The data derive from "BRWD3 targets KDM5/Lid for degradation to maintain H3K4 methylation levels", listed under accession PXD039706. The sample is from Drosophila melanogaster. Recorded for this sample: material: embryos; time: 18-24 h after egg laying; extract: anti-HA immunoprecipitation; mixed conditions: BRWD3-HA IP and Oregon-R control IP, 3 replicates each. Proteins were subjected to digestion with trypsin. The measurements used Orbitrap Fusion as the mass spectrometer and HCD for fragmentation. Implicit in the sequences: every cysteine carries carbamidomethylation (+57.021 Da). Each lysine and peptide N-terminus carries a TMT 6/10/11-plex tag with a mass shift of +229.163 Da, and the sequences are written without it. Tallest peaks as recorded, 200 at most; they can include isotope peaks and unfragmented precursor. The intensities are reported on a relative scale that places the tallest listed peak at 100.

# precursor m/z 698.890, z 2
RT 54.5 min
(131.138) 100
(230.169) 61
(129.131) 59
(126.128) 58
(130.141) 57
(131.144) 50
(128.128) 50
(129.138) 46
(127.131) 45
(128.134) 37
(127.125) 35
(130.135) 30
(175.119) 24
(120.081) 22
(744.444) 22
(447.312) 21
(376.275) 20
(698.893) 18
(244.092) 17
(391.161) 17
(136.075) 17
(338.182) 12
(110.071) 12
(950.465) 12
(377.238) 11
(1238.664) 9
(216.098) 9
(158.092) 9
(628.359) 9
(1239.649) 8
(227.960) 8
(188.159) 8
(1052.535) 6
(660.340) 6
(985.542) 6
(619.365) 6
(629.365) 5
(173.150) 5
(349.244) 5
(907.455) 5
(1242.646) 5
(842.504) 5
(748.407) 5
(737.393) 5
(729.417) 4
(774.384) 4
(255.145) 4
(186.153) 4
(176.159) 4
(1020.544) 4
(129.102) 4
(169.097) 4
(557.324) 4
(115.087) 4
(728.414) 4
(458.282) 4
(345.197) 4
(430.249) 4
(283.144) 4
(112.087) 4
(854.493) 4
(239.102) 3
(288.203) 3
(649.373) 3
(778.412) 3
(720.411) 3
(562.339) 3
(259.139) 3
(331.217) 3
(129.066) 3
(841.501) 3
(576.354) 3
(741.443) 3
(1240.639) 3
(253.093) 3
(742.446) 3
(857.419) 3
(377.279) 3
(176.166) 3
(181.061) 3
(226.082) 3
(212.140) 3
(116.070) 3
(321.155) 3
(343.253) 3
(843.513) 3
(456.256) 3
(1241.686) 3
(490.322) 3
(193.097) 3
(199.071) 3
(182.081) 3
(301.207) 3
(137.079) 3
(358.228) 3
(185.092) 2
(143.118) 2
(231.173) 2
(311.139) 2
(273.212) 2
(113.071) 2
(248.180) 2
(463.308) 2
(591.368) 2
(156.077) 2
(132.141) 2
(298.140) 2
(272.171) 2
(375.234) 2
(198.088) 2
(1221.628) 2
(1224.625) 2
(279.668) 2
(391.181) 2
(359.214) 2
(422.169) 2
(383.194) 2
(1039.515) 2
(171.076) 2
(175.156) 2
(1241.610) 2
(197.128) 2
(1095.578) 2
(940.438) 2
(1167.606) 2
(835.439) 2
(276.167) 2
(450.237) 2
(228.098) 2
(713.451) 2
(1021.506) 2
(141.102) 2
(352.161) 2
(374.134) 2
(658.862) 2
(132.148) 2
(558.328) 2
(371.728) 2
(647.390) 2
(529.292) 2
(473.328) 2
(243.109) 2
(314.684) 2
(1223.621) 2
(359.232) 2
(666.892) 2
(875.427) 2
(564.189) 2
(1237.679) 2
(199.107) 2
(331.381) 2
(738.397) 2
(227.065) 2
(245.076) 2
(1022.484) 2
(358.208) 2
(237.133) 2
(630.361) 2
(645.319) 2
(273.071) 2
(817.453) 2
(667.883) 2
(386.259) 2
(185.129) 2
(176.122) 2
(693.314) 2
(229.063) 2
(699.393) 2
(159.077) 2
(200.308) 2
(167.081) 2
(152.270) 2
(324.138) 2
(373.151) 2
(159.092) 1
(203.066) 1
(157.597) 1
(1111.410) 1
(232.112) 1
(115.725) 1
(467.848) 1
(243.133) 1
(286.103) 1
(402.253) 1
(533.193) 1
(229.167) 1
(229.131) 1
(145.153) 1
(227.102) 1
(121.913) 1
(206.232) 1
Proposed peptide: FIEESDAK
P(correct): 99%
Modified residues: only the fixed ones
Calculated mass: 1395.7651 Da
Explained intensity: 60%
Cleavages seen: 7 of 7
Protein match: ABC-type glutathione-S-conjugate transporter (MRP, Q7KTC0)
Observed mass: 1395.765 Da
Stretches of unproven order: none
Identified fragments:
* 131.14 = tag reporter
* 230.17 = intact tag
* 129.13 = tag reporter
* 126.13 = tag reporter
* 130.14 = tag reporter
* 131.14 = tag reporter
* 128.13 = tag reporter
* 129.14 = tag reporter
* 127.13 = tag reporter
* 128.13 = tag reporter
* 127.13 = tag reporter
* 130.14 = tag reporter
* 120.08 = imm. F
* 447.31 = y_2
* 376.28 = y_1
* 698.89 = p(2+)
* 950.47 = b_6
* 377.24 = b_1
* 619.37 = b_3
* 349.24 = a_1
* 907.46 = y_6
* 748.41 = b_4
* 1020.54 = y_7
* 649.37 = y_4
* 778.41 = y_5
* 720.41 = a_4
* 562.34 = y_3
* 377.28 = y_1 M+1
* 490.32 = b_2
* 231.17 = intact tag M+1
* 591.37 = a_3
* 132.14 = tag reporter M+1
* 835.44 = b_5
* 1021.51 = b_7
* 132.15 = tag reporter M+1
* 699.39 = p(2+) M+1